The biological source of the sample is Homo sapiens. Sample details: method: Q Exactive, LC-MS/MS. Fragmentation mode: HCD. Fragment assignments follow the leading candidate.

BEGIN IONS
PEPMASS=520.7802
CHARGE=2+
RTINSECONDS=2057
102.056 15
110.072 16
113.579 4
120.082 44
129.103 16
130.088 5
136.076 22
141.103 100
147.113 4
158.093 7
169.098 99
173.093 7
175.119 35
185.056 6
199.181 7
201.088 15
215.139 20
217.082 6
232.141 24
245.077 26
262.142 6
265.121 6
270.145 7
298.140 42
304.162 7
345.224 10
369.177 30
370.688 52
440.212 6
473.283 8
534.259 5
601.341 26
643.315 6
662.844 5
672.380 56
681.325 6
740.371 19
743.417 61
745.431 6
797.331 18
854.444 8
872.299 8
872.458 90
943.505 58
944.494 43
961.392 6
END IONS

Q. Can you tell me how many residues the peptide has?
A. Length: 10 residues.

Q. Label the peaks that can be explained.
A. {"175.119": "y1 +R", "232.141": "y2 +G", "345.224": "y3 +L", "473.283": "y4 +Q", "601.341": "y5 +Q", "672.380": "y6 +A", "743.417": "y7 +A", "872.458": "y8 +E", "943.505": "y9 +A", "169.098": "b2 +PA", "298.140": "b3 +E", "369.177": "b4 +A", "440.212": "b5 +A", "158.093": "y1-NH3", "854.444": "y8-H2O", "141.103": "a2", "270.145": "a3", "173.093": "internal AE-CO", "201.088": "internal AE", "102.056": "imm E"}

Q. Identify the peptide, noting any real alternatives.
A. PAEAAQQLGR
Confidence: very high, 99%

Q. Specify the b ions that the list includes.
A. b2, b3, b4 and b5.

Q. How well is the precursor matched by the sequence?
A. With a calculated m/z of 520.7778, the error comes to +4.6 ppm.

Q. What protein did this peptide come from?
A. Rab-interacting lysosomal protein (RILP, Q96NA2), residues 225 to 234.